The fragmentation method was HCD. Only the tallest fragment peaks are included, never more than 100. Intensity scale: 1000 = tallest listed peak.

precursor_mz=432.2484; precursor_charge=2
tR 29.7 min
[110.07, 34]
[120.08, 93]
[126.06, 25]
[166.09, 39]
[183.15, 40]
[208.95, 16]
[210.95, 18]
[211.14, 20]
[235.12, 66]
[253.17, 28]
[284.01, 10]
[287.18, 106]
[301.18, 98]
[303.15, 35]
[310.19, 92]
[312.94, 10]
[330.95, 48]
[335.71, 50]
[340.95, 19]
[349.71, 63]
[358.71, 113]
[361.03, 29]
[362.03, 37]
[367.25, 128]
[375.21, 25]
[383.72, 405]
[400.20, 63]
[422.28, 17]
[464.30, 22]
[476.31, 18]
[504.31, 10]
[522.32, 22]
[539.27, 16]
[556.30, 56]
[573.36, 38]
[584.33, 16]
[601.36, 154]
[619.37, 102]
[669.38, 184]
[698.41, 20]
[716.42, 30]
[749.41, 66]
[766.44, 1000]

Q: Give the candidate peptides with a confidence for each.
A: PPLRPHF (prob. 99%)

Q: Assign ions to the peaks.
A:
* 766.44 = y6
* 383.72 = y6++
* 669.38 = y5
* 601.36 = int. PLRPH
* 367.25 = int. PLR
* 120.08 = Imm-F
* 749.41 = y6-NH3
* 235.12 = int. PH
* 400.20 = y3
* 349.71 = b6++
* 556.30 = y4
* 183.15 = int. PL-CO
* 166.09 = y1
* 303.15 = y2
* 110.07 = Imm-H
* 375.21 = y6-NH3++
* 464.30 = b4
* 211.14 = int. PL
* 698.41 = b6
* 539.27 = y4-NH3
* 504.31 = int. LRPH

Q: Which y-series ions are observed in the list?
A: y1, y2, y3, y4, y5 and y6.